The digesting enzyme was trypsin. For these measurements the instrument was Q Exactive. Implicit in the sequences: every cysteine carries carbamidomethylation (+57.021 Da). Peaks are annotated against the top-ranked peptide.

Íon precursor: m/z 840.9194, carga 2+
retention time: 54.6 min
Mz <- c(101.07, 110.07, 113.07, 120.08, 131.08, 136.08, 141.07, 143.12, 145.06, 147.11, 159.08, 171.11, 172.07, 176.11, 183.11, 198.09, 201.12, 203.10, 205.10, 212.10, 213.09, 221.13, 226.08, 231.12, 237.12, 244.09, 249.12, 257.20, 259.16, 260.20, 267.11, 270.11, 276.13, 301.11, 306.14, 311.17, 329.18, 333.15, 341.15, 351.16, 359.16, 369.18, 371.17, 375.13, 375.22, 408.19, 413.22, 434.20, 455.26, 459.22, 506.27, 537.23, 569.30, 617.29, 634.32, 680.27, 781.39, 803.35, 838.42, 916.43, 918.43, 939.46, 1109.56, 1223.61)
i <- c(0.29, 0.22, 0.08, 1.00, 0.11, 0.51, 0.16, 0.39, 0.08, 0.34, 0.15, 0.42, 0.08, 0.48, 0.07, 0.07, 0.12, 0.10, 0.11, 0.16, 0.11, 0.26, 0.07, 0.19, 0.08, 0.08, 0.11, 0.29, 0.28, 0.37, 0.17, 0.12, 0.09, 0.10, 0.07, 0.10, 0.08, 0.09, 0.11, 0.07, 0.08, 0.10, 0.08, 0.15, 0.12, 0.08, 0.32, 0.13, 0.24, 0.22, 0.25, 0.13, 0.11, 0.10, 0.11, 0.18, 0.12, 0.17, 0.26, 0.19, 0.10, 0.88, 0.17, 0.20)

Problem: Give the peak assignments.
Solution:
| m/z | ion |
|---|---|
| 147.11 | y1 +K |
| 260.20 | y2 +I |
| 375.22 | y3 +D |
| 506.27 | y4 +M |
| 634.32 | y5 +Q |
| 781.39 | y6 +F |
| 838.42 | y7 +G |
| 939.46 | y8 +T |
| 1109.56 | y10 +GI |
| 1223.61 | y11 +N |
| 171.11 | b2 +VA |
| 329.18 | b4 +GT |
| 617.29 | y5-NH3 |
| 311.17 | b4-H2O |
| 143.12 | a2 |
| 131.08 | int GT-CO |
| 141.07 | int GT-H2O |
| 159.08 | int GT |
| 172.07 | int NG |
| 205.10 | int GF |
| 226.08 | int EN-H2O |
| 244.09 | int EN |
| 276.13 | int FQ |
| 301.11 | int ENG |
| 306.14 | int TGF |
| 333.15 | int GFQ |
| 375.13 | int QMD |
| 434.20 | int TGFQ |
| 101.07 | imm Q |
| 120.08 | imm F |

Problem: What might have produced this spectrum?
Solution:
1. VAGTENGITGFQMDIK: confident

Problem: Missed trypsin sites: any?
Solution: No site was missed.

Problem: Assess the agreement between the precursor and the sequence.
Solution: The deviation from the calculated m/z of 840.9167 is +3.2 ppm.

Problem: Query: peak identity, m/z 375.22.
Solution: Assignment for m/z 375.22: y3, i.e. the last 3 residues (DIK), charge 1+.